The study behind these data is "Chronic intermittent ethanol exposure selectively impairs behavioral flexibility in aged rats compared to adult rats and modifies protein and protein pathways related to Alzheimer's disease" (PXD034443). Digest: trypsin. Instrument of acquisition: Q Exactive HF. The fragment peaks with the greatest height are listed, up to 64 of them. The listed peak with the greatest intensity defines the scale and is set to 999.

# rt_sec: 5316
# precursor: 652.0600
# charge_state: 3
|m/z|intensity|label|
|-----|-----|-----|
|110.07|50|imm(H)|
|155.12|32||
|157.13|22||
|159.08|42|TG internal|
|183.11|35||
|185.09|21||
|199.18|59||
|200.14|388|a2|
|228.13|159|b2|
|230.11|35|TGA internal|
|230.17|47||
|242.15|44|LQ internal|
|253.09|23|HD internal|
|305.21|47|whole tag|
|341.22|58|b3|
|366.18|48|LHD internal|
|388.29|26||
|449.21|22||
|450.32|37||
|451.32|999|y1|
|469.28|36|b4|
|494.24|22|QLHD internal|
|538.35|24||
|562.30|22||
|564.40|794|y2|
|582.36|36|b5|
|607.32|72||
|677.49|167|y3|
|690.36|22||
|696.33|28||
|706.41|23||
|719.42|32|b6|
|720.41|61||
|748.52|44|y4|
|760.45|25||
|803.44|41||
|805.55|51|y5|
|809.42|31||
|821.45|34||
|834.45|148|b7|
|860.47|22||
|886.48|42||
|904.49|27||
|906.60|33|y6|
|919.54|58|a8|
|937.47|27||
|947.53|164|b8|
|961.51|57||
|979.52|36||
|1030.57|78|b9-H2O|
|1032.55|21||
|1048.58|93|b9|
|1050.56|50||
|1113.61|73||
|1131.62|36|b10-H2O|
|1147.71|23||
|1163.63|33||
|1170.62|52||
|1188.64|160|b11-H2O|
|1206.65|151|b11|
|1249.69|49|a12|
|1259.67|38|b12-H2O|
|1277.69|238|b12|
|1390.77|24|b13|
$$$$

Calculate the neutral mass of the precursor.
1953.158 Da, found by subtracting 1.00728 from the m/z and multiplying the difference by 3.

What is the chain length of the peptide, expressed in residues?
It has 15 residues.

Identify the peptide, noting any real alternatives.
- NILQLHDLTTGALLK[+304.2071]: high, 99%

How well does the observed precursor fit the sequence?
Since the calculated m/z is 652.0601, the error works out to -0.1 ppm.

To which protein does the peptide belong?
Prolyl endopeptidase (Prep, O70196), residues 359 to 373.

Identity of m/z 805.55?
For m/z 805.55, the assignment is y5: the last 5 residues (GALLK), charge 1+.

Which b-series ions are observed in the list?
b2, b3, b4, b5, b6, b7, b8, b9, b11, b12 and b13.